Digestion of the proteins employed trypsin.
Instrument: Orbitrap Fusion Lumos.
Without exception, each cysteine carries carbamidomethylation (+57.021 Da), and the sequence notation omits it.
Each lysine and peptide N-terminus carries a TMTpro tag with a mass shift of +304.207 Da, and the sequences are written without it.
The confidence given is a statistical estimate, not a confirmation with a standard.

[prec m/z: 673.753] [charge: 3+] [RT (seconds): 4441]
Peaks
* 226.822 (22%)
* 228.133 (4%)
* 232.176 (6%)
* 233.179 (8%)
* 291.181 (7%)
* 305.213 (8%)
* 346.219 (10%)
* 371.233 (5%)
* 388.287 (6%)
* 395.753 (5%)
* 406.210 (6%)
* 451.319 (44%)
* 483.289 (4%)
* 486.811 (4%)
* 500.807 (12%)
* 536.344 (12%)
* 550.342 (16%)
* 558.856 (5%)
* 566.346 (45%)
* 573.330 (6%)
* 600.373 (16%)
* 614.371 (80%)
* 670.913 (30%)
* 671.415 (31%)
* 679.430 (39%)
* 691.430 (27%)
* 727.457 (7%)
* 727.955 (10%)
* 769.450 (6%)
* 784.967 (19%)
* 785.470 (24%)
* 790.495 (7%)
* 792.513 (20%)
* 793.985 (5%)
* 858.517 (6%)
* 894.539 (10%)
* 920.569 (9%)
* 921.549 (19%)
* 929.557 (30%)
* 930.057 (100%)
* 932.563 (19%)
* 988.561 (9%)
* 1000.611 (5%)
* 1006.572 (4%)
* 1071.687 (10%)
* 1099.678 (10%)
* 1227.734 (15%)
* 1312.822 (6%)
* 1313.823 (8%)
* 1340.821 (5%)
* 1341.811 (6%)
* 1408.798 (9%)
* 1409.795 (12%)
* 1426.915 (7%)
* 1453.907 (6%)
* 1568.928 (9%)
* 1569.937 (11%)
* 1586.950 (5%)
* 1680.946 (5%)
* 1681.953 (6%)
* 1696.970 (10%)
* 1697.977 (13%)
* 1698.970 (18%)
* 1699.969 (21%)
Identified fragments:
m/z 451.319: y1
m/z 566.346: y2
m/z 679.430: y3
m/z 792.513: y4
m/z 920.569: y5
m/z 1000.611: b6
m/z 500.807: b6^2
m/z 1099.678: b7
m/z 550.342: b7^2
m/z 1227.734: b8
m/z 614.371: b8^2
m/z 1340.821: b9
m/z 670.913: b9^2
m/z 1453.907: b10
m/z 727.457: b10^2
m/z 1568.928: b11
m/z 784.967: b11^2
m/z 573.330: b2-NH3
m/z 769.450: b4-NH3
m/z 1071.687: a7
m/z 1312.822: a9
m/z 228.133: VQ internal
m/z 305.213: intact tag
m/z 671.415: b9^2+i
m/z 727.955: b10^2+i
m/z 785.470: b11^2+i
m/z 1313.823: a9+i
m/z 1569.937: b11+i
Shortlist:
- ERPVLTVQLLDK - very strong
Molecular formula: C79[13C]14H161N19[15N]4O25; Explained intensity: 52%; Cleavages seen: 6 of 11; Residues the ladder does not order: E1-T6